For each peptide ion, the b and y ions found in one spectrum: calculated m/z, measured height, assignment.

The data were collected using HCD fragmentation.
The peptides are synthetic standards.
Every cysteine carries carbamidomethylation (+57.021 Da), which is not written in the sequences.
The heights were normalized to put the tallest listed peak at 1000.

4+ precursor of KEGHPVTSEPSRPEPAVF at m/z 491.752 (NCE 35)
[
166.086:1000 (y1)
226.616:5 (b4++)
258.145:8 (b2)
265.155:65 (y2)
275.143:25 (b5++)
315.166:4 (b3)
324.677:91 (b6++)
336.192:2 (y3)
375.201:44 (b7++)
418.717:26 (b8++)
433.245:2 (y4)
435.890:9 (b12+++)
452.225:270 (b4)
468.241:6 (b13+++)
483.238:77 (b9++)
511.255:182 (b14+++)
531.764:3 (b10++)
543.606:41 (b15+++)
549.278:17 (b5)
562.287:3 (y5)
567.285:63 (b16+++)
648.346:30 (b6)
653.331:15 (b12++)
701.857:5 (b13++)
749.394:12 (b7)
766.379:242 (b14++)
814.905:15 (b15++)
836.426:120 (b8)
850.424:238 (b16++)
965.469:17 (b9)
]

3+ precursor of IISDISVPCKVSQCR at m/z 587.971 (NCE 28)
[
175.119:4 (y1)
227.175:133 (b2)
314.207:12 (b3)
335.150:4 (y2)
389.205:3 (y6++)
429.234:25 (b4)
463.208:6 (y3)
469.221:5 (y7++)
517.747:216 (y8++)
542.318:3 (b5)
550.240:33 (y4)
567.281:35 (y9++)
610.797:79 (y10++)
629.350:1 (b6)
649.309:23 (y5)
667.339:96 (y11++)
724.853:71 (y12++)
768.369:1000 (y13++)
777.404:12 (y6)
824.911:122 (y14++)
937.434:8 (y7)
1034.487:226 (y8)
1133.555:7 (y9)
1220.587:13 (y10)
]

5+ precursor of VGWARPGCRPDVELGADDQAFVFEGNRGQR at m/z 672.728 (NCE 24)
[
157.097:104 (b2)
175.119:46 (y1)
360.199:23 (y3)
403.876:38 (y10+++)
408.707:31 (y7++)
451.228:24 (b12+++)
470.241:33 (y12+++)
482.241:278 (y8++)
531.776:448 (y9++)
546.925:36 (y14+++)
550.944:61 (b15+++)
570.315:38 (b5)
574.623:61 (b16+++)
605.310:1000 (y10++)
612.965:46 (b17+++)
627.306:86 (y17+++)
640.828:852 (y11++)
651.307:253 (b18+++)
676.338:67 (b12++)
693.994:54 (b19+++)
704.858:174 (y12++)
717.673:78 (b20+++)
740.859:248 (b13++)
762.371:170 (y13++)
797.401:233 (b14++)
816.407:711 (y7)
819.885:158 (y14++)
825.912:301 (b15++)
861.431:247 (b16++)
883.914:90 (y16++)
884.420:76 (b8)
918.944:154 (b17++)
976.458:118 (b18++)
1040.487:68 (b19++)
1076.005:94 (b20++)
]

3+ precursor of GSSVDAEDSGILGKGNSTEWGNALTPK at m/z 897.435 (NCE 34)
[
145.061:102 (b2)
147.113:239 (y1)
232.093:80 (b3)
244.166:1000 (y2)
345.213:371 (y3)
529.334:86 (y5)
700.399:167 (y7)
751.884:76 (y14++)
780.394:85 (y15++)
836.936:130 (y16++)
886.478:184 (y8)
965.505:86 (y19++)
1015.521:65 (y9)
1023.019:60 (y20++)
1087.540:63 (y21++)
1116.568:87 (y10)
1123.058:76 (y22++)
1180.572:109 (y23++)
1203.600:93 (y11)
1316.633:87 (b14)
1374.665:217 (y13)
1559.781:169 (y15)
1672.865:67 (y16)
]

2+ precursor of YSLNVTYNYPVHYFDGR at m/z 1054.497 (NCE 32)
[
232.140:500 (y2)
251.103:178 (b2)
478.230:166 (b4)
494.236:174 (y4)
495.743:73 (y8++)
577.298:97 (b5)
657.299:161 (y5)
794.358:371 (y6)
872.908:74 (y14++)
893.426:83 (y7)
990.479:1000 (y8)
1153.542:312 (y9)
1267.585:390 (y10)
1430.649:488 (y11)
1531.696:573 (y12)
1630.765:83 (y13)
1744.808:84 (y14)
]

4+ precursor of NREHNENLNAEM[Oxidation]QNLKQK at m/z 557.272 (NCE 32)
[
147.113:267 (y1)
269.130:234 (b4++)
271.151:37 (b2)
275.171:195 (y2)
315.700:30 (y5++)
326.152:595 (b5++)
379.730:38 (y6++)
390.673:565 (b6++)
398.187:32 (b10+++)
400.194:106 (b3)
403.266:193 (y3)
447.694:1000 (b7++)
453.247:112 (y7++)
504.236:477 (b8++)
516.350:190 (y4)
517.769:117 (y8++)
537.253:921 (b4)
561.258:711 (b9++)
596.776:670 (b10++)
610.309:344 (y10++)
630.393:221 (y5)
651.296:108 (b5)
651.306:108 (b16+++)
661.298:427 (b11++)
666.851:171 (y11++)
723.872:157 (y12++)
734.815:151 (b12++)
758.452:134 (y6)
788.393:60 (y13++)
798.845:48 (b13++)
845.415:33 (y14++)
855.866:46 (b14++)
894.381:96 (b7)
905.487:112 (y7)
1034.530:48 (y8)
1105.567:39 (y9)
]

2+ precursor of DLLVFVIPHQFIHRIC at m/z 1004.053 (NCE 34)
[
179.048:53 (y1)
229.118:569 (b2)
292.133:16 (y2)
342.202:1000 (b3)
441.271:635 (b4)
448.234:103 (y3)
555.785:110 (y8++)
585.293:123 (y4)
588.339:493 (b5)
604.311:317 (y9++)
660.853:71 (y10++)
687.408:222 (b6)
698.377:59 (y5)
710.388:23 (y11++)
783.922:57 (y12++)
800.492:16 (b7)
833.456:37 (y13++)
845.445:101 (y6)
858.491:19 (b14++)
889.998:10 (y14++)
973.504:94 (y7)
1110.562:55 (y8)
1162.662:7 (b10)
1207.615:923 (y9)
1320.699:148 (y10)
1419.768:69 (y11)
1566.836:27 (y12)
]

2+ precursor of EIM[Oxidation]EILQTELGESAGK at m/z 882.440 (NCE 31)
[
147.113:361 (y1)
204.134:213 (y2)
275.171:104 (y3)
362.203:300 (y4)
390.169:584 (b3)
519.212:448 (b4)
548.267:307 (y6)
632.296:112 (b5)
661.352:418 (y7)
790.394:178 (y8)
891.442:542 (y9)
1019.500:589 (y10)
1132.584:1000 (y11)
1245.668:235 (y12)
1374.711:100 (y13)
]

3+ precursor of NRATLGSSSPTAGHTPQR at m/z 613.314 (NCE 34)
[
175.119:214 (y1)
271.151:59 (b2)
307.174:49 (b6++)
319.672:197 (y5++)
342.188:45 (b3)
348.183:98 (y6++)
350.690:38 (b7++)
383.701:172 (y7++)
400.230:651 (y3)
434.225:133 (y8++)
443.236:82 (b4)
482.752:843 (y9++)
501.278:548 (y4)
526.268:154 (y10++)
536.773:40 (b11++)
556.320:163 (b5)
569.784:64 (y11++)
638.337:312 (y5)
641.810:46 (y13++)
669.331:126 (b14++)
695.358:852 (y6)
698.352:44 (y14++)
700.374:270 (b7)
719.855:138 (b15++)
766.395:618 (y7)
787.406:383 (b8)
832.411:52 (b17++)
867.443:456 (y8)
874.438:1000 (b9)
964.496:767 (y9)
1051.528:85 (y10)
1072.538:67 (b11)
1138.560:40 (y11)
1143.575:102 (b12)
1200.597:331 (b13)
]

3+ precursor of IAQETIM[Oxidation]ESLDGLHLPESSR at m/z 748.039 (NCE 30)
[
175.119:254 (y1)
185.128:375 (b2)
313.187:176 (b3)
413.214:97 (y7++)
442.230:123 (b4)
498.267:113 (y9++)
575.278:1000 (y5)
612.323:107 (y11++)
655.839:288 (y12++)
688.362:386 (y6)
720.360:277 (y13++)
793.878:481 (y14++)
825.421:254 (y7)
850.420:243 (y15++)
900.943:427 (y16++)
965.465:348 (y17++)
995.527:248 (y9)
1029.494:166 (y18++)
1065.013:188 (y19++)
1110.554:164 (y10)
]

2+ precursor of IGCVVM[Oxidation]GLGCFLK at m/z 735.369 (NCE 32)
[
147.113:334 (y1)
171.113:152 (b2)
260.197:158 (y2)
331.143:1000 (b3)
407.265:124 (y3)
430.212:226 (b4)
520.767:133 (y9++)
529.280:124 (b5)
567.296:107 (y4)
570.301:33 (y10++)
624.317:527 (y5)
650.317:193 (y11++)
678.827:58 (y12++)
733.337:91 (b7)
737.401:149 (y6)
794.423:837 (y7)
846.421:76 (b8)
941.458:825 (y8)
1040.527:848 (y9)
1139.595:286 (y10)
1299.626:69 (y11)
1356.647:110 (y12)
]

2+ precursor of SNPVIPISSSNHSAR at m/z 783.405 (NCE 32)
[
175.119:3 (y1)
202.082:80 (b2)
246.156:4 (y2)
299.135:122 (b3)
333.188:6 (y3)
398.203:270 (b4)
423.197:10 (y8++)
470.247:9 (y4)
479.739:4 (y9++)
511.287:44 (b5)
528.265:98 (y10++)
584.290:5 (y5)
584.807:46 (y11++)
671.322:11 (y6)
682.868:34 (y13++)
758.354:20 (y7)
845.386:57 (y8)
958.470:28 (y9)
1055.523:1000 (y10)
1168.607:113 (y11)
1267.675:17 (y12)
1364.728:15 (y13)
]

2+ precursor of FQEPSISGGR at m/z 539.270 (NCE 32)
[
175.119:110 (y1)
276.134:575 (b2)
289.162:39 (y3)
337.185:100 (y7++)
376.194:117 (y4)
401.706:14 (y8++)
405.177:307 (b3)
465.736:51 (y9++)
489.278:24 (y5)
576.310:56 (y6)
673.363:1000 (y7)
702.346:38 (b6)
802.405:542 (y8)
]